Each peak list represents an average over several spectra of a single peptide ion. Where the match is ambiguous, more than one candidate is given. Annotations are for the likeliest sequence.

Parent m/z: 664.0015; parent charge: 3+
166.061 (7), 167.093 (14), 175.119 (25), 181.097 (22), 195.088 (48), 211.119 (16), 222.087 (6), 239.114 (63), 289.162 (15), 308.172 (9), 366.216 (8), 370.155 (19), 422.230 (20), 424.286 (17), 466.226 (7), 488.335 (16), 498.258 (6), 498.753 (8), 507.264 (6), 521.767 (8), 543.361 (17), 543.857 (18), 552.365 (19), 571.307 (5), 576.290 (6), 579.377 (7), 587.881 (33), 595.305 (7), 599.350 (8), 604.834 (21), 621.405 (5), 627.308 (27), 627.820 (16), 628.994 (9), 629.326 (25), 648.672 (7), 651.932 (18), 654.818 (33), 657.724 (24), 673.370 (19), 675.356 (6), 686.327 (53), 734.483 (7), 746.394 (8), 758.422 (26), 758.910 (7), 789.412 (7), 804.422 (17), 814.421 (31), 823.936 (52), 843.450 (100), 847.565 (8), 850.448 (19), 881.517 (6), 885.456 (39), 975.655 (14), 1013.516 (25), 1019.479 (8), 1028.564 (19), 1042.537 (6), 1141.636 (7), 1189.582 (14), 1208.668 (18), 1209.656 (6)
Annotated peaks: 175.119 (y_1); 211.119 (a_2); 239.114 (b_2); 308.172 (AVH internal); 370.155 (b_3); 422.230 (y_7^2); 576.290 (y_4); 675.356 (y_5); 746.394 (y_6); 843.450 (y_7); 1028.564 (y_9)
Plausible peptides:
1) THMAVHPM(cam)GKPAVTHYR (low, 60%)
2) THMAVH(cam)PMGKPAVTHYR (very low, 35%)
The site of the modification is ambiguous.

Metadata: In terms of species, the sample is from Escherichia coli. Note that fragmentation was by HCD.